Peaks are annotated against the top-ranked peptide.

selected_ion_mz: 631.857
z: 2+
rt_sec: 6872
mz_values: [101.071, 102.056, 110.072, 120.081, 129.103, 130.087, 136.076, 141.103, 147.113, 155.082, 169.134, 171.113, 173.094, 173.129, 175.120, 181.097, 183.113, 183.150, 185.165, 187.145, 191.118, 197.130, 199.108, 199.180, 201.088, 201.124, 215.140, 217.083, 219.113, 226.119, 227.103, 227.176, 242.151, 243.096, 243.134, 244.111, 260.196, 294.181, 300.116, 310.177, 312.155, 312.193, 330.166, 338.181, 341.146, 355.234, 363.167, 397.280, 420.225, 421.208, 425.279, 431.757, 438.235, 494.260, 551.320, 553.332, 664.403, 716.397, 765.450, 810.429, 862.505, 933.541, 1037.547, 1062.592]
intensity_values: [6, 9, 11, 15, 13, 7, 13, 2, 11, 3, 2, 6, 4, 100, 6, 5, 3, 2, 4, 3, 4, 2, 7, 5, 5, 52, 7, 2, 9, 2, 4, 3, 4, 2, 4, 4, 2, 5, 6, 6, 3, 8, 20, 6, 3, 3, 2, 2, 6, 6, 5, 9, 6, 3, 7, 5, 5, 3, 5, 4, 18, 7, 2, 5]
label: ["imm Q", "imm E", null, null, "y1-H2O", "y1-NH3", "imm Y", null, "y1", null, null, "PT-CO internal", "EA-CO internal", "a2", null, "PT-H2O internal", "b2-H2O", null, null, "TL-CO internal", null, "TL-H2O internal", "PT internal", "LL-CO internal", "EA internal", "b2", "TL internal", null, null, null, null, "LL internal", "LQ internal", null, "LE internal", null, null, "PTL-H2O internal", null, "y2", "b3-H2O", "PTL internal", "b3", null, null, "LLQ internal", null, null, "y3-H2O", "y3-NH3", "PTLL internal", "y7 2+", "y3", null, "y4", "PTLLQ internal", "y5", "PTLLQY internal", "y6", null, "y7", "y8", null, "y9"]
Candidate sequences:
1. SLEAPTLLQYK | very strong
Chemical formula: C58H95N13O18
Calculated monoisotopic mass: 1261.6918 Da
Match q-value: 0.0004
From protein: Phosphatidylinositol glycan, class T (pigt-1, Q19518)
Residues: 374-384
Precursor neutral mass: 1261.699 Da

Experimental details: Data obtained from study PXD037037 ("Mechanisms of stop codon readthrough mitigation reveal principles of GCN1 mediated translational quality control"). The study covers Caenorhabditis elegans and Homo sapiens. enzyme=trypsin. Fragmentation was carried out by HCD, with Q Exactive HF as the instrument.